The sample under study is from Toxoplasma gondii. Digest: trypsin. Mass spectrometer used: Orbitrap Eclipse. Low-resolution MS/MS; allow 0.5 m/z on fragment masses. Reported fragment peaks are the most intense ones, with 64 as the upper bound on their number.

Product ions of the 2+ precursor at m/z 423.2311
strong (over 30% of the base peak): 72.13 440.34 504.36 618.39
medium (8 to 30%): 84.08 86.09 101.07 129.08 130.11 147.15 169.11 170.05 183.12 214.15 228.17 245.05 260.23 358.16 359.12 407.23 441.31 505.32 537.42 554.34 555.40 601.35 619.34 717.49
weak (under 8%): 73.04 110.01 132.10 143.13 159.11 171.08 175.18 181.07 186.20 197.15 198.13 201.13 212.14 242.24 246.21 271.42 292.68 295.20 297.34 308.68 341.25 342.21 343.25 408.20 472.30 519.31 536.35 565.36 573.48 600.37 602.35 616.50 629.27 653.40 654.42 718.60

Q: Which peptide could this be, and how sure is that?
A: GAVNPM(ox)LK 99%

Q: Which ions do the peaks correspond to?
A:
72.13,V immonium
86.09,L/I immonium
101.07,a2
129.08,b2
147.15,y1
228.17,b3
242.24,y2-H2O
260.23,y2
407.23,y3
408.20,y3 M+1
504.36,y4
505.32,y4 M+1
600.37,y5-H2O
601.35,y5-NH3
602.35,y5-NH3 M+1
618.39,y5
619.34,y5 M+1
717.49,y6
718.60,y6 M+1